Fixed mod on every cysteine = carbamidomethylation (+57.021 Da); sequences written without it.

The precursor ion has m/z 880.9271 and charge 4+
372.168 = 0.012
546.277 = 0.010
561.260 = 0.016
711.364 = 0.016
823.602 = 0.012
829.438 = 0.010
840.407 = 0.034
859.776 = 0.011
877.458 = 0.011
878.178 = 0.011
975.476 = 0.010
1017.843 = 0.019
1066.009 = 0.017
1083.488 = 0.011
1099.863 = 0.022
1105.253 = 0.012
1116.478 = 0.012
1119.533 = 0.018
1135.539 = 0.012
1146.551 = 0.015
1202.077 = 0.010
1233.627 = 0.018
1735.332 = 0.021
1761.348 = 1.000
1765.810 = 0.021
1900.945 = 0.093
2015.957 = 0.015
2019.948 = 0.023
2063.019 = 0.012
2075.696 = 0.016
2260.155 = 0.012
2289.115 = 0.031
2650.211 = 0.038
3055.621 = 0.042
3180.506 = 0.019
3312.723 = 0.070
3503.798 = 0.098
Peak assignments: y9-NH3 (1116.48); b9 (1119.53); y16 (1900.95); y17 (2015.96); b17 (2063.02)
What it could be:
1. NLNEKDYELLCLDGTRKPVEEYANCHLAR (confidence 0.60)

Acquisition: Biological source: Homo sapiens. Cleavage enzyme: trypsin. For these measurements the instrument was maXis.